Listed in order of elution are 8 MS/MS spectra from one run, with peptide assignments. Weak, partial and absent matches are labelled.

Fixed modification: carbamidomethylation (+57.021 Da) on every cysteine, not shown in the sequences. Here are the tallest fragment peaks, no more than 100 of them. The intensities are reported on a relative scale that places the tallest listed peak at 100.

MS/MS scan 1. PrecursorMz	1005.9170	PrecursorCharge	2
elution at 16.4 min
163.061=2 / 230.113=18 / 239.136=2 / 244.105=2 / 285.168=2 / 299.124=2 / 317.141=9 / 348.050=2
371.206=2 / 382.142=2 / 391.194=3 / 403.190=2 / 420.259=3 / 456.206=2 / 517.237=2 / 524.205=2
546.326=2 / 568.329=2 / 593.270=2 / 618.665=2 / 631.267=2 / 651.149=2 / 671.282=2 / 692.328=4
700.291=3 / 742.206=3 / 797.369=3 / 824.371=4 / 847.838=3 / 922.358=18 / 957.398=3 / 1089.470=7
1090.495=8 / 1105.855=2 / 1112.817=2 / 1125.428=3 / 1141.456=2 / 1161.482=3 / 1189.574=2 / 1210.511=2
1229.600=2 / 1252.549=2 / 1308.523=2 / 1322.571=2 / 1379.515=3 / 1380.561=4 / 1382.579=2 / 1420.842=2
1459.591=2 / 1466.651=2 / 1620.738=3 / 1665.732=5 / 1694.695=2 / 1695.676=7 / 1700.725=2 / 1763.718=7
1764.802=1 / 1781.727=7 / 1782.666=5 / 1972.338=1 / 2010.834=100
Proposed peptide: RQS[Phospho]YSGYPAAM[Oxidation]ASDLSPN (very weak) or RQSYS[Phospho]GYPAAM[Oxidation]ASDLSPN (very weak) or RQSY[Phospho]SGYPAAM[Oxidation]ASDLSPN (very weak)
The peaks do not settle the modification site.
Fragment annotation (top candidate):
ion	m/z
precursor	2010.834
y2	230.113
b7	922.358
y3	317.141
y11	1089.470
b16-H2O	1763.718
b16	1781.727
b7-H3PO4	824.371
b15 2+	847.838
b10	1161.482
b2	285.168
b11-H3PO4	1210.511
y12	1252.549
b15	1694.695
b11	1308.523

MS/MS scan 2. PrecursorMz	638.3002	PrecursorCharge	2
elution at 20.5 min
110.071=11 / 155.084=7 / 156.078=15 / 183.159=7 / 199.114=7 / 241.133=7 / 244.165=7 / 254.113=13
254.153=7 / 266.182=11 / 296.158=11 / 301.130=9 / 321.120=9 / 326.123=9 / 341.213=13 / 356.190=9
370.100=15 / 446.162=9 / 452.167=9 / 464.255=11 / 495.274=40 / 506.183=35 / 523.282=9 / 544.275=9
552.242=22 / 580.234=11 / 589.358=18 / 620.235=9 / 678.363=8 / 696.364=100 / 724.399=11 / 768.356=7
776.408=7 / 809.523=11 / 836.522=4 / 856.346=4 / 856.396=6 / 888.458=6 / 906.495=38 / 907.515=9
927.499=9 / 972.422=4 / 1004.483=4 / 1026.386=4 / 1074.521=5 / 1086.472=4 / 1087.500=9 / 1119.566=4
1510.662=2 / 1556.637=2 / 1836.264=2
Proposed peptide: STT[Phospho]PIPGVSSLH (weak) or S[Phospho]TTPIPGVSSLH (very weak)
The peaks do not settle the modification site.
Fragment annotation (top candidate):
ion	m/z
y7	696.364
y10-H3PO4 2+	495.274
y9	906.495
a5	552.242
y1	156.078
b3	370.100
b5	580.234
imm H	110.071
y3	356.190
y10	1087.500
y7-H2O	678.363

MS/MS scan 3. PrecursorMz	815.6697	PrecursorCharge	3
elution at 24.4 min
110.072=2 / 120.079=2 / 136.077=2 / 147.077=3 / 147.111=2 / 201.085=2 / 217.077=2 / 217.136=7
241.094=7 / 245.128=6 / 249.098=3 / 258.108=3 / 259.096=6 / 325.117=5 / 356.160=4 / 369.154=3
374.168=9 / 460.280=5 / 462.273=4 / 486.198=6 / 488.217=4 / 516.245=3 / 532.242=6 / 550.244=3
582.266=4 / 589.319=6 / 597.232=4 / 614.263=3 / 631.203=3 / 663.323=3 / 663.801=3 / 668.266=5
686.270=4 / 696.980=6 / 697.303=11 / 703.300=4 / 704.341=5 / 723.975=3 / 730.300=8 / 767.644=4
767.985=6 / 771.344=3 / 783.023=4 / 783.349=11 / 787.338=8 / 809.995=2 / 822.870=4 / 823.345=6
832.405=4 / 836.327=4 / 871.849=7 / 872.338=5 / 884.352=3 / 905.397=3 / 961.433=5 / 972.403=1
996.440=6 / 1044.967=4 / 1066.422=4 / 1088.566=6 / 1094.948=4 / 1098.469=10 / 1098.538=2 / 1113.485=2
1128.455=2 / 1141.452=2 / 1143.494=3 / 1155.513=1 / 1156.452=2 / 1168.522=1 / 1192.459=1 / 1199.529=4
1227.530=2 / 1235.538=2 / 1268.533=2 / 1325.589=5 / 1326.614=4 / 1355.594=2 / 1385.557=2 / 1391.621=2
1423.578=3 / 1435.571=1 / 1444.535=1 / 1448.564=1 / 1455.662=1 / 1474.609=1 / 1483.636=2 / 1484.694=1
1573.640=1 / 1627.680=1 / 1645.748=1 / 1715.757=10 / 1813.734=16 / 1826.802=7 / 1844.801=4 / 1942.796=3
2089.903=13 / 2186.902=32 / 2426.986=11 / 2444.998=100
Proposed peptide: GSNPFEAATM[Oxidation]GS[Phospho]THEQDEEALK (weak) or GSNPFEAATM[Oxidation]GST[Phospho]HEQDEEALK (very weak)
The peaks do not settle the modification site.
Fragment annotation (top candidate):
ion	m/z
precursor	2444.998
y19	2186.902
y16	1813.734
y16-H3PO4	1715.757
int(PFE)	374.168
y14-H3PO4 2+	787.338
y15 2+	871.849
b3-H2O	241.094
b5-NH3	486.198
y5	589.319
y18-H3PO4 2+	996.440
y6	704.341
y4	460.280
y12-H3PO4	1325.589
y8	961.433
y15-H3PO4 2+	822.870
y7	832.405
y17-H3PO4	1844.801
b7	703.300
y14 2+	836.327
b4	356.160
precursor-H3PO4 3+	783.023
y19-H3PO4 2+	1044.967
b7-NH3	686.270
int(NPFE)	488.217
b6-H2O	614.263
int(PFEAA)	516.245
y17	1942.796
y12	1423.578
precursor-NH3 3+	809.995
imm F	120.079
y1	147.111
imm H	110.072
b21-NH3 2+	1141.452

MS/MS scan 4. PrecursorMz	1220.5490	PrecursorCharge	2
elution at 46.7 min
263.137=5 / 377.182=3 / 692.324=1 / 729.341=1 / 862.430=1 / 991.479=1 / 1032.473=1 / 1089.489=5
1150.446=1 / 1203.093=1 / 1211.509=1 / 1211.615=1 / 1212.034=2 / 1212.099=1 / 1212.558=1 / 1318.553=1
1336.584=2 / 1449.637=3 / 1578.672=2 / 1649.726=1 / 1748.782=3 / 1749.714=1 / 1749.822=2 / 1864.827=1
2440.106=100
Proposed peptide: GHSYSEM[Oxidation]VNESVIEAVDSLNPF (strong)
Modifications: oxidation on M7; Theoretical neutral mass: 2439.0900 Da; Error: -2.7 ppm; Intensity explained: 90%; Backbone bonds with an ion: 7 of 21; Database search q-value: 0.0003
Fragment annotation:
ion	m/z
precursor	2440.106
b20 2+	1089.489
y2	263.137
y3	377.182
b16	1748.782
b13	1449.637
b14	1578.672
precursor-NH3 2+	1212.034
y6	692.324
b15	1649.726
y9	991.479
b12-H2O	1318.553
y8	862.430
b19 2+	1032.473
b10	1150.446

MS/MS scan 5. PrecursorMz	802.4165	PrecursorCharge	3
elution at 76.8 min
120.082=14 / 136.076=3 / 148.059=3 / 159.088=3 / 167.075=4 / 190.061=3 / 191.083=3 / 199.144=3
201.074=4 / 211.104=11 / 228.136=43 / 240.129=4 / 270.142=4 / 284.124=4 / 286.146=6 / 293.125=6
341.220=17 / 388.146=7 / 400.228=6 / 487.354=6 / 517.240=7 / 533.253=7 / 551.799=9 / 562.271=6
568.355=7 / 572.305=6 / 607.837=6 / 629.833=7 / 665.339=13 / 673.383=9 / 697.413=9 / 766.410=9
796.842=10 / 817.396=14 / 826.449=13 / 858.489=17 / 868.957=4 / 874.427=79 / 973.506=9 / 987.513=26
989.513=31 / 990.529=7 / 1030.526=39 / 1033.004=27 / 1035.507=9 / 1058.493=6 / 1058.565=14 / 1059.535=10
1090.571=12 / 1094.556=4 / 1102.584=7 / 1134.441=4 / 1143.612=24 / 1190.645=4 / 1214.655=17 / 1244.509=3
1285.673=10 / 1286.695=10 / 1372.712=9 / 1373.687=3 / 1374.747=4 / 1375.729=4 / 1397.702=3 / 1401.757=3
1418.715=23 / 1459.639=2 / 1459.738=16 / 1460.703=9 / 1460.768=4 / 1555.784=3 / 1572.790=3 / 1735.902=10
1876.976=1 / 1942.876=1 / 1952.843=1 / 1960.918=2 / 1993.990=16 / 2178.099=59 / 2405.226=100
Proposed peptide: none found

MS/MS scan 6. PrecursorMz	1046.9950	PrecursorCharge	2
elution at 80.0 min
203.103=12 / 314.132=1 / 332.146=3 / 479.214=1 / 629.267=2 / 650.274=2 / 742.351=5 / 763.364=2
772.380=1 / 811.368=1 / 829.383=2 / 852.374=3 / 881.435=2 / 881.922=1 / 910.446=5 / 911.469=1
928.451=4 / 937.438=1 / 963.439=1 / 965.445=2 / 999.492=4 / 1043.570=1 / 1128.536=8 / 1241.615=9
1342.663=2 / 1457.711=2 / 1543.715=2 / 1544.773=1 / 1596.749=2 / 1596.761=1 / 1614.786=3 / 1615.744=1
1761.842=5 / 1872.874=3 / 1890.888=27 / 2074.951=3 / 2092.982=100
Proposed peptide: AYHEQLSVAEITNSAFEPS (very strong)
Modifications: none; Theoretical neutral mass: 2091.9749 Da; Error: +0.3 ppm; Intensity explained: 90%; Backbone bonds with an ion: 12 of 18; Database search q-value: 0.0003
Fragment annotation:
ion	m/z
precursor	2092.982
b17	1890.888
y2	203.103
b11	1241.615
b10	1128.536
b16	1761.842
b6	742.351
b8-H2O	910.446
b9	999.492
b8	928.451
y3	332.146
y8	852.374
b17-H2O	1872.874
b15	1614.786
b5	629.267
b7	829.383
b12	1342.663
b14-H2O 2+	763.364
b7-H2O	811.368
b14 2+	772.380
y4	479.214
b15-H2O	1596.761
y3-H2O	314.132
b17-NH3 2+	937.438

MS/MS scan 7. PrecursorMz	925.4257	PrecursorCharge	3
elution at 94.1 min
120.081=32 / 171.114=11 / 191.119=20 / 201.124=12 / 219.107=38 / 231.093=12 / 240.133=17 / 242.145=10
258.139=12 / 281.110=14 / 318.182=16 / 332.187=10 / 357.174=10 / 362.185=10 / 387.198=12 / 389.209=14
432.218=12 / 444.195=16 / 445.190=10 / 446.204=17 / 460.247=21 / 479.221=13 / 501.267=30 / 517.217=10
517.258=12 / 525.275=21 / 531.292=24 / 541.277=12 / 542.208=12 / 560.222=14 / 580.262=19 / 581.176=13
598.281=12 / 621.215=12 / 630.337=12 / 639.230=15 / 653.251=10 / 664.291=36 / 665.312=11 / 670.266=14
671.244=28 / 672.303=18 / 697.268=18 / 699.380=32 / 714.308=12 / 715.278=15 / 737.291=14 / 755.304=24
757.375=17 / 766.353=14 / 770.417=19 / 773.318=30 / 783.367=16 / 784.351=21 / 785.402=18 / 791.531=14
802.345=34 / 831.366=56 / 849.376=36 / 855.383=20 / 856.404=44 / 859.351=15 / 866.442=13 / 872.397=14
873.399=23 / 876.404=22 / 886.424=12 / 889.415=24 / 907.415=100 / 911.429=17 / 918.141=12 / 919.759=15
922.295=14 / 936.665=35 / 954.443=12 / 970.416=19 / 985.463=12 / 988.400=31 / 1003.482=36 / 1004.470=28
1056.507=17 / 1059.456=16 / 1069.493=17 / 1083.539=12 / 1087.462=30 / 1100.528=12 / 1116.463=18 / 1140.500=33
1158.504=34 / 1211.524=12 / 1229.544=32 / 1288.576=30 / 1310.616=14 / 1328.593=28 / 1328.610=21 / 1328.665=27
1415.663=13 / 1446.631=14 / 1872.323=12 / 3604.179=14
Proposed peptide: EVEDSELADVAAVSAGNNPEIGQM[Oxidation]IAE (very strong)
Modifications: oxidation on M24; Theoretical neutral mass: 2773.2600 Da; Error: -1.7 ppm; Intensity explained: 33%; Backbone bonds with an ion: 14 of 26; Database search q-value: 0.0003
Fragment annotation:
ion	m/z
y9	1003.482
y6	664.291
b7	802.345
b11	1158.504
b11-H2O	1140.500
b12	1229.544
b9	988.400
y12	1288.576
b10	1087.462
b6-H2O	671.244
y8-NH3	889.415
b8	873.399
b7-H2O	784.351
b13	1328.610
b8-H2O	855.383
b9-H2O	970.416
int(PEIGQM[Oxidation])	672.303
int(IGQM[Oxidation])	446.204
precursor-NH3 3+	919.759
b5	560.222
b13-H2O	1310.616
y14	1446.631
y4	479.221
b14	1415.663
y9-H2O	985.463
a2	201.124
b5-H2O	542.208
b12-H2O	1211.524
int(ADVA)	357.174
y3	332.187
int(DSEL)	445.190

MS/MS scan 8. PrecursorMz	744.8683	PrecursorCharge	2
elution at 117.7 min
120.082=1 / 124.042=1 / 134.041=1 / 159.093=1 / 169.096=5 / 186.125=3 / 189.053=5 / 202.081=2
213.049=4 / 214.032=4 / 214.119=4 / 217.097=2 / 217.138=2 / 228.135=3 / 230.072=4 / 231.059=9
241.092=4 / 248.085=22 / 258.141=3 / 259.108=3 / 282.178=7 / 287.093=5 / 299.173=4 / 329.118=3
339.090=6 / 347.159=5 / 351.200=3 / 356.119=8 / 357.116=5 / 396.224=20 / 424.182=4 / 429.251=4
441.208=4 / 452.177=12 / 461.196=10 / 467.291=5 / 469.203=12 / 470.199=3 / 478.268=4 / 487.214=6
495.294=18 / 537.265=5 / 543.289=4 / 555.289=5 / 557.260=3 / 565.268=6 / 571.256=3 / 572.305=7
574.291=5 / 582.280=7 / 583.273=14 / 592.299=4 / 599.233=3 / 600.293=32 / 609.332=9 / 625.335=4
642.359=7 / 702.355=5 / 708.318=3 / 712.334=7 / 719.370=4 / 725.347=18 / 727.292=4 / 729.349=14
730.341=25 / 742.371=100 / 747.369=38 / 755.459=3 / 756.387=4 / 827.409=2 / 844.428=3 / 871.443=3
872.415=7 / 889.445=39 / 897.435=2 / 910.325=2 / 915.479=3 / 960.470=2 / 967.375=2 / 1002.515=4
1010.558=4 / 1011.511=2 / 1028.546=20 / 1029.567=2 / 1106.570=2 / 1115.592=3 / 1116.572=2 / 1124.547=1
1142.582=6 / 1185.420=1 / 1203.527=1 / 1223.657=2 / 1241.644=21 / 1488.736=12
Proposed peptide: no confident match

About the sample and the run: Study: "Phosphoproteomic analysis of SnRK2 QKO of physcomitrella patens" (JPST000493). The sample: organism: Physcomitrella patens. The digesting enzyme was trypsin. The instrument in this experiment was TripleTOF 5600.